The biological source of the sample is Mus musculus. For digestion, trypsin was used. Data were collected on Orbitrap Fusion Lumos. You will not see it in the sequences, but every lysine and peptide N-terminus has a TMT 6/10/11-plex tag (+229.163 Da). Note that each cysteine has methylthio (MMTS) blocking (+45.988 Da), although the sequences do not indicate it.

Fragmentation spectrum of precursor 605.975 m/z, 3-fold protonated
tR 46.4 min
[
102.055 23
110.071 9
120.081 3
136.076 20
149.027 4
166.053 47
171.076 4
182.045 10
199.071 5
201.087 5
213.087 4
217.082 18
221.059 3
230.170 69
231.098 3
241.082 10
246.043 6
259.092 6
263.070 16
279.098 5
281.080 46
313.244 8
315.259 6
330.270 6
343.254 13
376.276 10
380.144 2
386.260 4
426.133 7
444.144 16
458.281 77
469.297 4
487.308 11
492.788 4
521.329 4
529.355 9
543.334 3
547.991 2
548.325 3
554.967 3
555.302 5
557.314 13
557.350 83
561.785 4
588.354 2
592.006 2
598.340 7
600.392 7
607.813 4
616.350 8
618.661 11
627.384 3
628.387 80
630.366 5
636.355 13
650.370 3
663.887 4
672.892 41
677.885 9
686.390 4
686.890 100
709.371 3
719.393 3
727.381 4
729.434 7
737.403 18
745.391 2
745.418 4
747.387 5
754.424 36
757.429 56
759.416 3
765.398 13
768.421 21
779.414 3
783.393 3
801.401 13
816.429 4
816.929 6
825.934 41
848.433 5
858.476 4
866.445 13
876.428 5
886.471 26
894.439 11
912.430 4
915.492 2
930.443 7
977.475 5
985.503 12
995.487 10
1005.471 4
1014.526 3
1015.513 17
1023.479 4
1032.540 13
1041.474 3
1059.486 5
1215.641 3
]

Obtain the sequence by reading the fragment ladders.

For the precursor at m/z 605.975 in charge state 3+, the neutral mass is 1814.903 Da.

y ions, from the C-terminus, starting at water plus a proton (19.018):
y1 166.053: +147.035 = M(+15.99)
y2 281.080: +115.027 = D
y3 444.144: +163.064 = Y
y4 801.401: +357.257 = K(+229.16)
y5 930.443: +129.042 = E
y6 1059.486: +129.043 = E
MH+ exceeds the last y ion by 756.42, corresponding to a gap, not read here

b ions in order from the N-terminus, measured from a proton (1.007):
b1 343.254: +342.247 = L/I with the terminal +229.16
b2 458.281: +115.027 = D
b3 557.350: +99.069 = V
b4 628.387: +71.037 = A
b5 757.429: +129.042 = E
b6 886.471: +129.042 = E
b7 1015.513: +129.042 = E

IDVAEEEKYDM(+15.99) matches; calculated mass 1814.901 Da. The masses do not tell L from I, so that choice is not read from the ladders.

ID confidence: firm
Explained peaks:
  102.055 Imm-E
  136.076 Imm-Y
  166.053 y_1
  201.087 int AE
  217.082 y_2-CH4SO
  230.170 tag ion
  231.098 int EE-CO
  241.082 int EE-H2O
  259.092 int EE
  263.070 y_2-H2O
  279.098 int YD
  281.080 y_2
  315.259 a_1
  343.254 b_1
  380.144 y_3-CH4SO
  426.133 y_3-H2O
  444.144 y_3
  458.281 b_2
  469.297 int EK-H2O
  487.308 int EK
  521.329 int KY
  529.355 a_3
  557.350 b_3
  598.340 int EEK-H2O
  600.392 a_4
  616.350 int EEK
  628.387 b_4
  636.355 int KYD
  650.370 int EKY
  677.885 b_8-H2O^2+
  686.890 b_8^2+
  729.434 a_5
  737.403 y_4-CH4SO
  745.391 int EEEK
  757.429 b_5
  759.416 b_9-H2O^2+
  765.398 int EKYD
  768.421 b_9^2+
  779.414 int EEKY
  783.393 y_4-H2O
  801.401 y_4
  816.929 b_10-H2O^2+
  825.934 b_10^2+
  858.476 a_6
  866.445 y_5-CH4SO
  886.471 b_6
  912.430 y_5-H2O
  930.443 y_5
  995.487 y_6-CH4SO
  1015.513 b_7
  1041.474 y_6-H2O
  1059.486 y_6